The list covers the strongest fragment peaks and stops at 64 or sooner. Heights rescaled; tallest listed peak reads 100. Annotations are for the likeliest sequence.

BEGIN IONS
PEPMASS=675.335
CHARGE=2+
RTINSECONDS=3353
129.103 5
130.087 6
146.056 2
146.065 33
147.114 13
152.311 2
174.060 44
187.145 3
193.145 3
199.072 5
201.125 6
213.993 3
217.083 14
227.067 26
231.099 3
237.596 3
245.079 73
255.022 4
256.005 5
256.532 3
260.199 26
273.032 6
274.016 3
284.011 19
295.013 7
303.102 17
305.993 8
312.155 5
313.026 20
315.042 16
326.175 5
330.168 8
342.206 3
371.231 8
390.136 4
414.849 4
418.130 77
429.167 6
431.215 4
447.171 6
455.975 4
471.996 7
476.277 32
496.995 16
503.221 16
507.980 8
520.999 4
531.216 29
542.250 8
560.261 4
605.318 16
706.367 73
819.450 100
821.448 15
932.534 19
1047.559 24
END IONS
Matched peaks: y1 147.114; y2 260.199; y4 476.277; y5 605.318; y6 706.367; y7 819.450; y8 932.534; y9 1047.559; b1 174.060; b2 303.102; b3 418.130; b4 531.216; y1-H2O 129.103; y1-NH3 130.087; y3-H2O 371.231; a1 146.065; a3 390.136; a4 503.221; internal ES-H2O 199.072; internal ES 217.083; internal ED-H2O 227.067; internal TE 231.099; internal ED 245.079; internal SEI-H2O 312.155; internal SEI 330.168; internal DIL 342.206; internal LTES 431.215
Potential peptides:
1) (ac)-MEDILTESEIK (0.99)
PTMs: acetylation on the N-terminus
Elemental formula: C57H96N12O23S
Intensity explained: 78%
Bond coverage: 9 of 10
Protein's organism: Homo sapiens
Residues the ladder does not order: S8-E9

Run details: Sample from Homo sapiens. Ion dissociation was performed by HCD.